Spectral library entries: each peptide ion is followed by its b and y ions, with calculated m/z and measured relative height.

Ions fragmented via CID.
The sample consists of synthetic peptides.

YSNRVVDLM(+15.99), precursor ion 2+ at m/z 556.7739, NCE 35
(166.053, 20%) [y1],(251.103, 4%) [b2],(261.127, 1%) [b4++],(279.137, 30%) [y2],(365.146, 1%) [b3]
(394.164, 50%) [y3],(417.709, 1%) [b7++],(431.726, 1%) [y7++],(474.251, 8%) [b8++],(475.242, 4%) [y8++]
(493.233, 23%) [y4],(521.247, 9%) [b4],(592.301, 6%) [y5],(620.315, 20%) [b5],(719.383, 100%) [b6]
(748.402, 2%) [y6],(834.410, 44%) [b7],(862.445, 10%) [y7],(947.495, 67%) [b8],(949.477, 4%) [y8]

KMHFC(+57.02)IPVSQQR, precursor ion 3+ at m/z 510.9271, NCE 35
(175.119, 4%) [y1],(199.104, 1%) [b3++],(216.122, 1%) [y3++],(260.143, 2%) [b2],(303.178, 4%) [y2]
(309.172, 1%) [y5++],(352.654, 7%) [b5++],(357.698, 80%) [y6++],(397.202, 7%) [b3],(409.196, 100%) [b6++]
(414.240, 5%) [y7++],(431.236, 6%) [y3],(457.722, 14%) [b7++],(494.256, 18%) [y8++],(518.268, 33%) [y4]
(544.270, 3%) [b4],(550.773, 6%) [b9++],(567.790, 2%) [y9++],(614.802, 2%) [b10++],(617.337, 11%) [y5]
(678.831, 6%) [b11++],(701.840, 10%) [y11++],(704.301, 7%) [b5],(714.389, 79%) [y6],(817.385, 37%) [b6]
(827.473, 1%) [y7],(987.504, 1%) [y8],(1013.506, 1%) [b8],(1100.538, 1%) [b9]

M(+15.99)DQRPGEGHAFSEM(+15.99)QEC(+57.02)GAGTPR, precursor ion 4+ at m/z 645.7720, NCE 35
(187.113, 1%) [y3++],(251.143, 1%) [y5++],(263.070, 1%) [b2],(272.172, 12%) [y2],(274.118, 1%) [b4++]
(279.653, 1%) [y6++],(342.147, 1%) [b9+++],(351.155, 1%) [b6++],(359.669, 11%) [y7++],(373.219, 7%) [y3]
(391.128, 1%) [b3],(424.190, 4%) [y8++],(430.241, 31%) [y4],(443.860, 1%) [b12+++],(444.187, 1%) [b8++]
(488.219, 4%) [y9++],(501.278, 8%) [y5],(512.717, 2%) [b9++],(535.886, 10%) [b14+++],(547.229, 3%) [b4]
(548.235, 3%) [b10++],(558.299, 36%) [y6],(561.737, 7%) [y10++],(565.240, 4%) [y15+++],(578.572, 22%) [b15+++]
(584.247, 5%) [y16+++],(621.586, 100%) [b16+++],(621.770, 100%) [b11++],(627.261, 50%) [y17+++],(665.286, 6%) [b12++]
(669.774, 8%) [y12++],(678.620, 3%) [y19+++],(693.937, 7%) [b18+++],(701.304, 5%) [b6],(718.330, 96%) [y7]
(729.807, 8%) [b13++],(730.653, 7%) [y20+++],(736.623, 15%) [b20+++],(770.305, 25%) [b21+++],(773.339, 1%) [y21+++]
(778.827, 2%) [y14++],(802.656, 2%) [b22+++],(803.325, 29%) [b14++],(811.682, 6%) [y22+++],(830.346, 3%) [b7]
(847.357, 7%) [y15++],(847.373, 7%) [y8],(867.354, 22%) [b15++],(887.368, 1%) [b8],(931.875, 29%) [b16++]
(940.389, 3%) [y17++],(968.899, 1%) [y18++],(975.431, 1%) [y9],(1011.891, 6%) [b17++],(1017.426, 1%) [y19++]
(1024.427, 1%) [b9],(1040.401, 5%) [b18++],(1095.464, 2%) [b10],(1095.476, 2%) [y20++],(1104.431, 1%) [b20++]
(1122.467, 1%) [y10],(1154.954, 1%) [b21++],(1159.505, 1%) [y21++],(1203.481, 1%) [b22++]

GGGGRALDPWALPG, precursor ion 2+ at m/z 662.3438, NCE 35
(229.093, 1%) [b4],(285.161, 1%) [b7++],(286.176, 5%) [y3],(357.213, 1%) [y4],(385.194, 1%) [b5]
(391.201, 1%) [b9++],(456.231, 1%) [b6],(484.241, 1%) [b10++],(519.759, 17%) [b11++],(543.293, 1%) [y5]
(548.301, 1%) [y10++],(569.315, 3%) [b7],(576.301, 100%) [b12++],(576.812, 100%) [y11++],(605.322, 1%) [y12++]
(624.828, 9%) [b13++],(633.833, 1%) [y13++],(640.345, 8%) [y6],(684.342, 10%) [b8],(755.372, 2%) [y7]
(781.395, 1%) [b9],(868.456, 1%) [y8],(939.493, 1%) [y9],(967.474, 3%) [b10],(1038.512, 13%) [b11]
(1095.595, 1%) [y10],(1151.596, 75%) [b12],(1152.616, 53%) [y11],(1209.637, 1%) [y12]

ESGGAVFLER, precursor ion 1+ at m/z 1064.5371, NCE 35
(304.162, 1%) [y2],(331.125, 1%) [b4],(402.162, 2%) [b5],(417.246, 3%) [y3],(501.230, 8%) [b6]
(564.314, 4%) [y4],(648.299, 2%) [b7],(663.382, 5%) [y5],(734.420, 4%) [y6],(761.383, 3%) [b8]
(791.441, 8%) [y7],(848.462, 13%) [y8],(890.425, 3%) [b9],(935.495, 100%) [y9]

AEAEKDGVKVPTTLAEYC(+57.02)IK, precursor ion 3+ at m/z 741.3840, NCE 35
(260.197, 2%) [y2],(265.134, 1%) [b5++],(272.124, 5%) [b3],(292.149, 1%) [y4++],(322.648, 1%) [b6++]
(351.159, 1%) [b7++],(392.189, 1%) [y6++],(401.167, 8%) [b4],(420.228, 6%) [y3],(448.731, 2%) [y7++]
(464.740, 2%) [b9++],(499.255, 9%) [y8++],(514.275, 49%) [b10++],(529.262, 6%) [b5],(549.779, 2%) [y9++]
(562.801, 3%) [b11++],(583.291, 29%) [y4],(598.305, 100%) [y10++],(613.325, 11%) [b12++],(644.289, 14%) [b6]
(647.839, 28%) [y11++],(663.849, 5%) [b13++],(701.310, 3%) [b7],(712.333, 47%) [y5],(720.391, 18%) [b14++]
(755.909, 3%) [b15++],(761.421, 1%) [y13++],(783.371, 69%) [y6],(789.932, 20%) [y14++],(800.378, 28%) [b8]
(820.430, 16%) [b16++],(847.445, 30%) [y15++],(896.455, 31%) [y7],(901.962, 4%) [b17++],(911.493, 28%) [y16++]
(928.473, 28%) [b9],(976.014, 9%) [y17++],(981.977, 5%) [b18++],(997.502, 39%) [y8],(1011.532, 29%) [y18++]
(1027.542, 71%) [b10],(1038.520, 9%) [b19++],(1076.054, 1%) [y19++],(1098.550, 17%) [y9],(1124.595, 1%) [b11]
(1195.603, 96%) [y10],(1225.642, 2%) [b12],(1294.671, 5%) [y11],(1326.690, 1%) [b13],(1422.766, 1%) [y12]
(1439.774, 1%) [b14],(1510.811, 1%) [b15],(1521.834, 1%) [y13],(1578.856, 1%) [y14],(1639.854, 1%) [b16]
(1693.883, 1%) [y15],(1802.917, 1%) [b17]

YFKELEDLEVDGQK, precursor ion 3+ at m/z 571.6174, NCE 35
(273.648, 4%) [y5++],(275.171, 1%) [y2],(311.139, 11%) [b2],(332.193, 17%) [y3],(338.169, 6%) [y6++]
(341.184, 1%) [b5++],(394.711, 15%) [y7++],(405.705, 12%) [b6++],(439.234, 6%) [b3],(447.220, 46%) [y4]
(452.225, 11%) [y8++],(463.219, 32%) [b7++],(516.746, 4%) [y9++],(519.761, 40%) [b8++],(546.288, 100%) [y5]
(568.277, 1%) [b4],(584.282, 37%) [b9++],(633.816, 22%) [b10++],(637.809, 1%) [y11++],(675.331, 97%) [y6]
(681.361, 11%) [b5],(691.330, 20%) [b11++],(701.857, 58%) [y12++],(719.840, 2%) [b12++],(775.391, 15%) [y13++]
(783.870, 18%) [b13++],(788.415, 10%) [y7],(810.403, 24%) [b6],(903.442, 13%) [y8],(925.430, 28%) [b7]
(1032.484, 1%) [y9],(1038.514, 13%) [b8],(1167.557, 7%) [b9],(1266.625, 1%) [b10],(1274.611, 1%) [y11]
(1438.674, 1%) [b12]

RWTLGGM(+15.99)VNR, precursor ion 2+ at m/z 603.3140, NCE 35
(175.119, 15%) [y1],(289.162, 5%) [y2],(307.674, 2%) [b5++],(325.158, 2%) [y6++],(336.185, 1%) [b6++]
(343.188, 16%) [b2],(388.230, 10%) [y3],(432.224, 8%) [y8++],(444.235, 18%) [b3],(459.237, 3%) [b8++]
(516.258, 9%) [b9++],(525.263, 13%) [y9++],(557.319, 99%) [b4],(614.341, 20%) [b5],(649.309, 14%) [y6]
(671.362, 21%) [b6],(762.393, 16%) [y7],(818.398, 36%) [b7],(863.440, 23%) [y8],(917.466, 34%) [b8]
(1031.509, 55%) [b9],(1049.520, 100%) [y9]

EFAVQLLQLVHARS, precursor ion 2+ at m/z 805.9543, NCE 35
(262.151, 6%) [y2],(277.118, 3%) [b2],(333.188, 19%) [y3],(348.155, 11%) [b3],(447.224, 7%) [b4]
(462.275, 1%) [y8++],(470.247, 87%) [y4],(518.817, 1%) [y9++],(569.315, 55%) [y5],(575.282, 9%) [b5]
(582.846, 8%) [y10++],(632.380, 22%) [y11++],(639.864, 1%) [b11++],(667.899, 31%) [y12++],(675.382, 5%) [b12++]
(682.399, 42%) [y6],(688.366, 16%) [b6],(741.433, 14%) [y13++],(753.433, 100%) [b13++],(810.458, 9%) [y7]
(923.542, 61%) [y8],(929.509, 10%) [b8],(1036.626, 41%) [y9],(1042.593, 22%) [b9],(1141.662, 23%) [b10]
(1164.685, 45%) [y10],(1263.753, 6%) [y11],(1278.720, 20%) [b11],(1334.790, 2%) [y12],(1349.758, 11%) [b12]

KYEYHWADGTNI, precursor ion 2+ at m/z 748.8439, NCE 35
(246.145, 6%) [y2],(292.166, 2%) [b2],(347.193, 1%) [y3],(404.214, 5%) [y4],(421.208, 5%) [b3]
(454.208, 1%) [b6++],(457.212, 1%) [y8++],(489.727, 1%) [b7++],(519.241, 5%) [y5],(538.743, 2%) [y9++]
(547.241, 8%) [b8++],(575.751, 2%) [b9++],(584.271, 12%) [b4],(590.278, 12%) [y6],(603.265, 2%) [y10++]
(626.275, 18%) [b10++],(683.297, 100%) [b11++],(721.330, 42%) [b5],(776.357, 21%) [y7],(907.410, 31%) [b6]
(913.416, 17%) [y8],(978.447, 27%) [b7],(1076.480, 13%) [y9],(1093.474, 30%) [b8],(1150.495, 4%) [b9]
(1205.522, 5%) [y10],(1251.543, 12%) [b10],(1365.586, 1%) [b11],(1368.585, 9%) [y11]

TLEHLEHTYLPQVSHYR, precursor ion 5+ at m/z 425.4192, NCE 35
(159.085, 1%) [y3+++],(175.119, 3%) [y1],(188.096, 2%) [y4+++],(215.139, 9%) [b2],(221.119, 1%) [y5+++]
(238.124, 2%) [y3++],(241.124, 3%) [b4++],(281.640, 4%) [y4++],(287.480, 1%) [b7+++],(296.156, 18%) [y7+++]
(297.666, 2%) [b5++],(321.163, 2%) [b8+++],(331.174, 5%) [y5++],(333.851, 5%) [y8+++],(338.182, 4%) [y2]
(344.182, 1%) [b3],(362.187, 2%) [b6++],(375.517, 11%) [b9+++],(388.205, 2%) [y9+++],(395.204, 7%) [y6++]
(413.212, 10%) [b10+++],(430.717, 3%) [b7++],(443.730, 100%) [y7++],(467.574, 2%) [y11+++],(475.241, 9%) [y3]
(481.241, 12%) [b4],(488.249, 2%) [b12+++],(500.272, 28%) [y8++],(510.588, 2%) [y12+++],(521.272, 1%) [b13+++]
(548.283, 13%) [y13+++],(550.282, 2%) [b14+++],(562.273, 26%) [y4],(562.772, 26%) [b9++],(581.804, 5%) [y9++]
(593.969, 6%) [y14+++],(594.325, 6%) [b5],(595.969, 1%) [b15+++],(619.314, 11%) [b10++],(632.328, 3%) [y10++]
(636.983, 2%) [y15+++],(650.323, 1%) [b16+++],(661.342, 6%) [y5],(667.841, 1%) [b11++],(674.678, 1%) [y16+++]
(700.857, 1%) [y11++],(723.367, 2%) [b6],(731.870, 1%) [b12++],(765.378, 1%) [y12++],(781.404, 1%) [b13++]
(789.400, 1%) [y6],(821.920, 1%) [y13++],(860.426, 1%) [b7],(886.453, 1%) [y7],(893.450, 1%) [b15++]
(961.474, 1%) [b8],(1011.513, 1%) [y16++],(1124.537, 1%) [b9],(1162.600, 1%) [y9],(1237.621, 1%) [b10]

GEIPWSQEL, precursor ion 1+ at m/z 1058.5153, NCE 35
(389.203, 1%) [y3],(397.208, 1%) [b4],(476.235, 2%) [y4],(583.287, 2%) [b5],(662.314, 1%) [y5]
(670.320, 3%) [b6],(759.367, 100%) [y6],(798.378, 10%) [b7],(872.451, 10%) [y7],(927.421, 23%) [b8]

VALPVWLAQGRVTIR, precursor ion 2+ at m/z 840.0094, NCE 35
(284.197, 3%) [b3],(288.203, 5%) [y2],(381.250, 5%) [b4],(389.251, 7%) [y3],(415.254, 2%) [y7++]
(450.772, 3%) [y8++],(480.318, 5%) [b5],(488.319, 15%) [y4],(507.314, 4%) [y9++],(596.353, 4%) [b11++]
(600.354, 13%) [y10++],(644.420, 5%) [y5],(645.888, 4%) [b12++],(649.888, 6%) [y11++],(666.397, 26%) [b6]
(696.411, 7%) [b13++],(698.415, 100%) [y12++],(701.442, 8%) [y6],(754.957, 34%) [y13++],(779.481, 13%) [b7]
(790.475, 15%) [y14++],(829.500, 7%) [y7],(850.519, 5%) [b8],(900.537, 15%) [y8],(978.577, 5%) [b9]
(1013.621, 13%) [y9],(1035.599, 1%) [b10],(1191.700, 15%) [b11],(1199.701, 9%) [y10],(1290.768, 7%) [b12]
(1298.769, 2%) [y11],(1391.816, 7%) [b13],(1395.822, 8%) [y12],(1504.900, 38%) [b14],(1508.906, 1%) [y13]